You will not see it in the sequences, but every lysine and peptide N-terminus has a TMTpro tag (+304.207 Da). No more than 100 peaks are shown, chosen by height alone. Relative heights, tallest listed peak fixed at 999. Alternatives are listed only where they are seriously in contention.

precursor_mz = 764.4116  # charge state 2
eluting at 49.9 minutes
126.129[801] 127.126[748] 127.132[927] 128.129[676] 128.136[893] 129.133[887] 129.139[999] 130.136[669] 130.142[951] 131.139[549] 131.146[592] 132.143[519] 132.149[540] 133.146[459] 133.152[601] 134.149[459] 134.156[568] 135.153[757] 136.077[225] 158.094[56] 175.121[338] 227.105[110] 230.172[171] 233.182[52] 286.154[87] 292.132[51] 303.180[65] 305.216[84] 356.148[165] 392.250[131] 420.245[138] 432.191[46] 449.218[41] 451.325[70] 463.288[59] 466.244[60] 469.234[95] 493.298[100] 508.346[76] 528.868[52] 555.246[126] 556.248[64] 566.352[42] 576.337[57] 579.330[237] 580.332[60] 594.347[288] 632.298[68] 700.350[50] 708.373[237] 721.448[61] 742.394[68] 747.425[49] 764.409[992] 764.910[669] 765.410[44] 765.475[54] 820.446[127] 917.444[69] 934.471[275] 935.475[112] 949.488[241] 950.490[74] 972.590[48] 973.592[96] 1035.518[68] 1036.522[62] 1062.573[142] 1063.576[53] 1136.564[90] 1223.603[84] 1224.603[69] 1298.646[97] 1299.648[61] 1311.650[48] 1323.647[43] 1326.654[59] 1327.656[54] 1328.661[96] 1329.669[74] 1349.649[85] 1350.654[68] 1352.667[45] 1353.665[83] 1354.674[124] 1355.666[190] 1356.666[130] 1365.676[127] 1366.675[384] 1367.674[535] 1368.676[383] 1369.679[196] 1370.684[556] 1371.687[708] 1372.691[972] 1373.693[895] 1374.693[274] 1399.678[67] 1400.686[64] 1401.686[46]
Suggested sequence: STTPEELYQR - 99%
Modifications: only the fixed ones
Formula: C60[13C]7H107N15[15N]2O23
Mass error: +12.1 ppm
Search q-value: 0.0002
Protein's organism: Mus musculus
Measured neutral mass: 1526.809 Da
Stretches of unproven order: P4-E5
Ions assigned:
175.121 y1
303.180 y2
466.244 y3
579.330 y4
708.373 y5
934.471 y7
1035.518 y8
1136.564 y9
392.250 b1
493.298 b2
594.347 b3
820.446 b5
949.488 b6
1062.573 b7
158.094 y1-NH3
286.154 y2-NH3
449.218 y3-NH3
917.444 y7-NH3
576.337 b3-H2O
566.352 a3
764.409 parent^2+
356.148 PEE internal
469.234 PEEL internal
632.298 PEELY internal
136.077 imm(Y)
305.216 tag ion
126.129 reporter
127.126 reporter
127.132 reporter
128.129 reporter
128.136 reporter
129.133 reporter
129.139 reporter
130.136 reporter
130.142 reporter
131.139 reporter
131.146 reporter
132.143 reporter
132.149 reporter
133.146 reporter
133.152 reporter
134.149 reporter
134.156 reporter
135.153 reporter
580.332 y4 isotope
764.910 parent^2+ isotope
765.410 parent^2+ 2nd isotope
935.475 y7 isotope
950.490 b6 isotope
1036.522 y8 isotope
1063.576 b7 isotope

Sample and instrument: The sample was taken from Mus musculus. Sample conditions: run type: fraction series; material: neocortex; fraction: basic pH fraction 42. Proteolysis: trypsin. Mass spectrometer Orbitrap Exploris 480, fragmentation HCD.